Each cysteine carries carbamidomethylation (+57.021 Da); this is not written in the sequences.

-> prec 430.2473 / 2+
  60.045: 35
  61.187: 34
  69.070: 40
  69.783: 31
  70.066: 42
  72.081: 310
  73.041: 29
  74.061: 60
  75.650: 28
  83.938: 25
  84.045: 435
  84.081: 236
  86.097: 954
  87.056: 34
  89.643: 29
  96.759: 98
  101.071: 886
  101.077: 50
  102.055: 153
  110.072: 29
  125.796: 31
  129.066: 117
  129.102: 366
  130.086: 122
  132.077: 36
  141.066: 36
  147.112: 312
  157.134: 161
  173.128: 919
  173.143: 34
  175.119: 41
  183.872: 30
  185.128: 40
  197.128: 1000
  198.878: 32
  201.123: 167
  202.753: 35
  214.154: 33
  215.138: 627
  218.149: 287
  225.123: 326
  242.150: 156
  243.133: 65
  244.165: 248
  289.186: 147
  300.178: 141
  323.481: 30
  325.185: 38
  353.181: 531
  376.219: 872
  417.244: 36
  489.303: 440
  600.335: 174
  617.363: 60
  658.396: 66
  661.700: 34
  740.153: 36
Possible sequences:
1. ELQISAAK	0.99
Theoretical neutral mass: 858.4811 Da
Mass error: -1.2 ppm
Share of listed intensity explained: 66%
Bonds covered: 6 of 7
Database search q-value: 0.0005
Precursor neutral mass: 858.480 Da
Order not fixed by the main ion series: E1-L2
Explained peaks:
60.045	imm. S
84.045	imm. E-H2O
84.081	imm. K-NH3
86.097	imm. L/I
101.071	imm. Q
102.055	a1
129.102	y1-H2O
130.086	y1-NH3
147.112	y1
201.123	y2-NH3
214.154	LQ-CO internal
215.138	a2
218.149	y2
225.123	b2-H2O
242.150	LQ internal
243.133	b2
289.186	y3
300.178	y6-H2O++
353.181	b3-H2O
376.219	y4
489.303	y5
600.335	y6-NH3
617.363	y6

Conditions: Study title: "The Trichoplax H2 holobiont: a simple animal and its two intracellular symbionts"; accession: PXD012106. The sample under study is from Trichoplax sp. H2. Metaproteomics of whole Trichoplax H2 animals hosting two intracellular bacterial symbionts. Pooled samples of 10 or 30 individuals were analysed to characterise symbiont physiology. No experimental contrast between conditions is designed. For digestion, trypsin was used. Spectra were acquired by HCD fragmentation; the instrument was Q Exactive.